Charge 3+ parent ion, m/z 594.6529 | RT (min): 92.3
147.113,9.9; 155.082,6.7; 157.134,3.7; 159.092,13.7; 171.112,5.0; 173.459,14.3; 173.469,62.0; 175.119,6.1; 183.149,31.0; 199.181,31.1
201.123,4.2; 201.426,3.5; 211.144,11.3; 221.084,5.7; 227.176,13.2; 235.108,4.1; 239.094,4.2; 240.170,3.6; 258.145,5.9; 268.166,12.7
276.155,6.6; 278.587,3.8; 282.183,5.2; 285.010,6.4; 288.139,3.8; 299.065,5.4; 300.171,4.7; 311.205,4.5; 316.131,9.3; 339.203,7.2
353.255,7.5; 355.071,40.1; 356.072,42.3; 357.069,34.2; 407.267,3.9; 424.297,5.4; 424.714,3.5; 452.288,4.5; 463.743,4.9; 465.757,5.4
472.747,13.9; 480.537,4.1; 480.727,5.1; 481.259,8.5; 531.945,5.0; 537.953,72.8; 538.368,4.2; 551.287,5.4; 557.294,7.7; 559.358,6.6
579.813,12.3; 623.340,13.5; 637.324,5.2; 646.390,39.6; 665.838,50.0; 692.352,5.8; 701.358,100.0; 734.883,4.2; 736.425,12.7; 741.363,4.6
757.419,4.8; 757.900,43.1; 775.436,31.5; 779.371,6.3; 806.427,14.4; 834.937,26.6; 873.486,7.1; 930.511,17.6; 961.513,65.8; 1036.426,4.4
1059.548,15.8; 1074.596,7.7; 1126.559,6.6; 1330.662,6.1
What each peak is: 147.113 y1 +K | 276.155 y2 +E | 623.340 y5 +SFL | 736.425 y6 +L | 873.486 y7 +H | 930.511 y8 +G | 465.757 y8++ | 1059.548 y9 +E | 579.813 y10++ +V | 637.324 y11++ +D | 1330.662 y12 +G | 665.838 y12++ | 701.358 y13++ +A | 757.900 y14++ +L | 806.427 y15++ +P | 537.953 y15+++ | 834.937 y16++ +G | 171.112 b2 +LG | 268.166 b3 +P | 452.288 b5 +LA | 258.145 y2-H2O | 692.352 y13-H2O++ | 240.170 a3 | 282.183 internal PLA | 339.203 internal GPLA
Leading candidate: LGPLAGDVEGHLSFLEK
Confidence: 0.99
Other possibilities: none close
Modifications: none
Calculated monoisotopic mass: 1780.9359 Da
Mass error: +0.5 ppm
Intensity explained: 43%
Cleavages seen: 14 of 16
Neutral mass: 1780.937 Da
Order taken from the database: S13-L15
Looks chimeric with: ILWESASLLR [z=2] - 175.119 y1 | 227.176 b2 | 559.358 y5 | 646.390 y6 | 775.436 y7 | 961.513 y8 | 1074.596 y9

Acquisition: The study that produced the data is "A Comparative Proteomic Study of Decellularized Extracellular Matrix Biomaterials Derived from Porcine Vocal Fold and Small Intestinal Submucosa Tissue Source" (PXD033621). This one is from Sus scrofa. Experimental condition: material: vocal fold; treatment: native (not decellularized). Proteolytic enzyme: trypsin. Instrument: Orbitrap Fusion.